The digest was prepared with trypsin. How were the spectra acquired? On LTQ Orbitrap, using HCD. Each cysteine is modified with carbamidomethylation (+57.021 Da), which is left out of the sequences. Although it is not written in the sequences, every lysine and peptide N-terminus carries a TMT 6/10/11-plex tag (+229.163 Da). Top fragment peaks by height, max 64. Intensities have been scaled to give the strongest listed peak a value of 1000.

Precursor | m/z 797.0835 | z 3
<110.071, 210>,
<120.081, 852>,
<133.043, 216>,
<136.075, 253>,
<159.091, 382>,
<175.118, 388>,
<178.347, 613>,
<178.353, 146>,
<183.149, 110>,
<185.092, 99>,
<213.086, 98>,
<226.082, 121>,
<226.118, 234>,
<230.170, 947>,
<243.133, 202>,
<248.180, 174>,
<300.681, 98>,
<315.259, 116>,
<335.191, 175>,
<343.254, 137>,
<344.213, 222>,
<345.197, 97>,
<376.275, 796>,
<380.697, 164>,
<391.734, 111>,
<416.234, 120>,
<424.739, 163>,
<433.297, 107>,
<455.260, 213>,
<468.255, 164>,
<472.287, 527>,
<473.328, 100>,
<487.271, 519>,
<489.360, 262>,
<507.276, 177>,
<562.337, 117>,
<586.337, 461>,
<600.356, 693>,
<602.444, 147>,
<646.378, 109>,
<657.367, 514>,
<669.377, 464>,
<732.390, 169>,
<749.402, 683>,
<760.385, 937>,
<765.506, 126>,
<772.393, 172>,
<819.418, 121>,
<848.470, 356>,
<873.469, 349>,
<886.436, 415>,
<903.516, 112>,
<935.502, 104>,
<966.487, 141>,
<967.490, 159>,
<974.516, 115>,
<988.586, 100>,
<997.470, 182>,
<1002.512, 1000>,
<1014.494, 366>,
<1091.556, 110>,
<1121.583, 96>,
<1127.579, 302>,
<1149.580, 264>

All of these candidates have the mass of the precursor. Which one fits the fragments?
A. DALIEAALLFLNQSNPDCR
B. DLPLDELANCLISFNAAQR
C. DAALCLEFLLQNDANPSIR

Answer C: DAALCLEFLLQNDANPSIR. Ion matches (b and y): 3 for A, 3 for B and 15 for C.

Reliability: very high
Peak assignments: 1002.512 is b7, 230.170 is whole tag, 760.385 is b5, 120.081 is imm F, 600.356 is b4, 472.287 is y4, 487.271 is b3, 657.367 is y6, 886.436 is y8, 175.118 is y1, 1014.494 is y9, 873.469 is b6, 1127.579 is y10, 1149.580 is b8, 133.043 is imm C(cam), 455.260 is y4-17, 243.133 is int LE, 997.470 is y9-17, 772.393 is y7, 732.390 is a5, 416.234 is b2, 974.516 is a7, 185.092 is int PS, 345.197 is b1, 1121.583 is a8